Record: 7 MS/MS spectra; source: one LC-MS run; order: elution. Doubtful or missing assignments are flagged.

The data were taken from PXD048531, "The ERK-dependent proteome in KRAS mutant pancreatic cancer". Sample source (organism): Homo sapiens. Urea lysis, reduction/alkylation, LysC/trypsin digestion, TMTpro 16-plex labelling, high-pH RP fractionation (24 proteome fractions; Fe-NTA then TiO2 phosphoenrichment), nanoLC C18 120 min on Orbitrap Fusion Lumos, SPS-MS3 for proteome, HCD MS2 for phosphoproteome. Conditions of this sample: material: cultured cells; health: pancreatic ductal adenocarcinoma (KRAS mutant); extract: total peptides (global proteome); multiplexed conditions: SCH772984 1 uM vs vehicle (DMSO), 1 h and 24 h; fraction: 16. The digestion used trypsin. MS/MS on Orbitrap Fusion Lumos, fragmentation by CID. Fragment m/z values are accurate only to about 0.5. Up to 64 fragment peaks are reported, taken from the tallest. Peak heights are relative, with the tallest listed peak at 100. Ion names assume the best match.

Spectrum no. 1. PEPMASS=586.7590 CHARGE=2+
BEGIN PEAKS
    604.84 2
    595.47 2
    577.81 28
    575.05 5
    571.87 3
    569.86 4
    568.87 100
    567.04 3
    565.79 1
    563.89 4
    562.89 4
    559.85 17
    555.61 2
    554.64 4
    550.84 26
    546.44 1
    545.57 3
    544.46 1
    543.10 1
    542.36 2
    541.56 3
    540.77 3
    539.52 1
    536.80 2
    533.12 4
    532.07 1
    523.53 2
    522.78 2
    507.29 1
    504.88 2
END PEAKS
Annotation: none made
Shortlist: no peptide assigned

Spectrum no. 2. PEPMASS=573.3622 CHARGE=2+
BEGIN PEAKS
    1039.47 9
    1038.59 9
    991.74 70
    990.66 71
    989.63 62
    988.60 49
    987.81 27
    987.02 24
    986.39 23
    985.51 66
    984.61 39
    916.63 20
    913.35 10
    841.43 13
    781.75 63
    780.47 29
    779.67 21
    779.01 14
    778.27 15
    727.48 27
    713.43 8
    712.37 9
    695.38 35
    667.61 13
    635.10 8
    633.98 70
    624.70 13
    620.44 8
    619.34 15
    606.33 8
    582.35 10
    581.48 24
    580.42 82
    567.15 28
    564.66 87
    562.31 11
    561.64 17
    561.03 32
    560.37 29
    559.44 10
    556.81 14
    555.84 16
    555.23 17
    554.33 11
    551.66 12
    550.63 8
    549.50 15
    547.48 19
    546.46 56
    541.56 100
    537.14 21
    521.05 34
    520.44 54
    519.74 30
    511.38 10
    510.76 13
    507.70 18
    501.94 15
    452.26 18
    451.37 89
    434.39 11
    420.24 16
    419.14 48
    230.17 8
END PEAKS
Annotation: none made
Shortlist: no confident match

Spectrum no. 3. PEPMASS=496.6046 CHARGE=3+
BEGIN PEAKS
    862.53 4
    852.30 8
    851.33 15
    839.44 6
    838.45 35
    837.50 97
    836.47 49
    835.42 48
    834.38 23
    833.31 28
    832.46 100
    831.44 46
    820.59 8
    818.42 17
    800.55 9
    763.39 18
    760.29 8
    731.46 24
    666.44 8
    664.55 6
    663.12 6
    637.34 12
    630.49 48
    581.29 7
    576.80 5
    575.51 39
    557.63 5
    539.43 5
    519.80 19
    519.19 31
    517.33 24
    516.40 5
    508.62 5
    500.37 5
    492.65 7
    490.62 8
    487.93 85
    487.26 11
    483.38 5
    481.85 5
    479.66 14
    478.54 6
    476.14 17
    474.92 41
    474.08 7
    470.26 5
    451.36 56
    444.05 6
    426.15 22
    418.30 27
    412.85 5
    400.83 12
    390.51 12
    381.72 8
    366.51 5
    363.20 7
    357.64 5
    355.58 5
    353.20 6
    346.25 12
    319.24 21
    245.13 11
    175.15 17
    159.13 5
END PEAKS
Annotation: 451.36 y1, 637.34 y3, 319.24 y3²⁺, 836.47 y5, 581.29 b2, 390.51 b4²⁺, 851.33 b5, 426.15 b5²⁺, 519.19 b7²⁺, 381.72 b4-H2O²⁺, 852.30 b5+i
Shortlist: {"[+304.2071]-EM[+15.9949]AQAEGK[+304.2071]": "about even"}

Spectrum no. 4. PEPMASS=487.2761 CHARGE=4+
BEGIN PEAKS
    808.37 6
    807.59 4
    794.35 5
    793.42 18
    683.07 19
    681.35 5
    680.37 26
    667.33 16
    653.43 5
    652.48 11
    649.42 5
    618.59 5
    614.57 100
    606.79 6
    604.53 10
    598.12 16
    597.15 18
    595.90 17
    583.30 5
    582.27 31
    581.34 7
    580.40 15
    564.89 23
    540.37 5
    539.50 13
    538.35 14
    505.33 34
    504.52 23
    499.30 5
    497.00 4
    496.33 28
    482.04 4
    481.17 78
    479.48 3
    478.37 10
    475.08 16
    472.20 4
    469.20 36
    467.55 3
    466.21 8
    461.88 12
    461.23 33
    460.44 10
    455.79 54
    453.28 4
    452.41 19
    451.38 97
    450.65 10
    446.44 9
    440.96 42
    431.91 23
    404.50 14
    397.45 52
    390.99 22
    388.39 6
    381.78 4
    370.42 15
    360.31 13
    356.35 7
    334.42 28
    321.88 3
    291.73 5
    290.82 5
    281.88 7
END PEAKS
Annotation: 451.38 y1, 582.27 y2, 466.21 y5²⁺, 604.53 y7²⁺, 461.23 b1, 370.42 b3²⁺, 564.89 b6²⁺, 614.57 b7²⁺, 683.07 b8²⁺, 455.79 b8³⁺, 360.31 y3²⁺ or y6³⁺, 452.41 y1+i, 583.30 y2+i
Shortlist: {"[+304.2071]-RYDEFLVHMK[+304.2071]": "about even"}

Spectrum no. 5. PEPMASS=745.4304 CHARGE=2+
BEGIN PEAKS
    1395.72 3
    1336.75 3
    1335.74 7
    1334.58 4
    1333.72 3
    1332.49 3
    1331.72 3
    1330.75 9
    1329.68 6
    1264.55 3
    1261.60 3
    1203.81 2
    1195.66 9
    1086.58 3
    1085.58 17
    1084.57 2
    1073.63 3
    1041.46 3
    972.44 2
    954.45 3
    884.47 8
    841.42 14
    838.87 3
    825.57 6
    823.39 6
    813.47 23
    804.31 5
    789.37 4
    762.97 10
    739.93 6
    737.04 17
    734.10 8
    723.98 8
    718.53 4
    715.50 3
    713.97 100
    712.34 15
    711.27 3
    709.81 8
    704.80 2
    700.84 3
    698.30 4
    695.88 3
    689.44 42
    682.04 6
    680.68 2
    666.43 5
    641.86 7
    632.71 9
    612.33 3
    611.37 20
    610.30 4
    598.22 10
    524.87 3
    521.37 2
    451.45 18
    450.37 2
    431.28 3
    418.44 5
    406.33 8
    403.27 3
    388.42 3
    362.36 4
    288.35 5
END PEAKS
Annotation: 288.35 y2, 1084.57 y9, 406.33 b1, 972.44 b6, 1073.63 b7, 954.45 b6-H2O, 718.53 a4, 841.42 b5-H2O or y7-NH3
Shortlist: {"[+304.2071]-TPENLITEIR": "about even"}

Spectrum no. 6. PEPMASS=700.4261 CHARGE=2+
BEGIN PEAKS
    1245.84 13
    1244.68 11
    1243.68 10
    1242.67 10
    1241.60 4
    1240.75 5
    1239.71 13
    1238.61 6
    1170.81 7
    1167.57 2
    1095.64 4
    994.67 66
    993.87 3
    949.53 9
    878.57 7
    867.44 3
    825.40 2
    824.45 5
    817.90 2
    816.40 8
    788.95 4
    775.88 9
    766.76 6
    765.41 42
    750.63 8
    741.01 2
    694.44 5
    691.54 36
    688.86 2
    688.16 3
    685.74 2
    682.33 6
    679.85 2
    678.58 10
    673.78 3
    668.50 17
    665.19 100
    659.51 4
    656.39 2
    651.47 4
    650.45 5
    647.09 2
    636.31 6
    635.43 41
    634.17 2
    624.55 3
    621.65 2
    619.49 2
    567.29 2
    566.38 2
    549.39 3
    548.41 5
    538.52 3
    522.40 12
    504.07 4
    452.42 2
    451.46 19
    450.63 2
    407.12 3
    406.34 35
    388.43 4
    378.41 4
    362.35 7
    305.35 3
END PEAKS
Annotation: 451.46 y1, 522.40 y2, 635.43 y3, 750.63 y4, 994.67 y6, 406.34 b1, 650.45 b3, 765.41 b4, 878.57 b5, 949.53 b6, 378.41 a1, 691.54 precursor-H2O²⁺, 452.42 y1+i, 636.31 y3+i
Shortlist: {"[+304.2071]-TPFDLAK[+304.2071]": "more likely than not"}

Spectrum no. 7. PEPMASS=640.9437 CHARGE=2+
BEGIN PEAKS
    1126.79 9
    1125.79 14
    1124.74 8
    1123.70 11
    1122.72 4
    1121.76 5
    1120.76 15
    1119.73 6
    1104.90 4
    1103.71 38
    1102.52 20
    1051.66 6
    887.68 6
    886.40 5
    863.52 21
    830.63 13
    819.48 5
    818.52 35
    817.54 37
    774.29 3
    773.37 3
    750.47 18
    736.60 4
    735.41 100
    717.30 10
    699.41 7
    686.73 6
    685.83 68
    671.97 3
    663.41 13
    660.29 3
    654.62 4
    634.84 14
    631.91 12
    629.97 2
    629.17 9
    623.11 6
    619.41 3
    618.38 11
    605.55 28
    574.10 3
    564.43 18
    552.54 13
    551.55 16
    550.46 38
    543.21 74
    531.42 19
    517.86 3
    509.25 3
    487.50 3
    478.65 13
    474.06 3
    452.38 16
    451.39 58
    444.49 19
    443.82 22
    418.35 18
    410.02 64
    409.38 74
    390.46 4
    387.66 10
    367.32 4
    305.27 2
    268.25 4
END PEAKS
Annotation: none made
Shortlist: unknown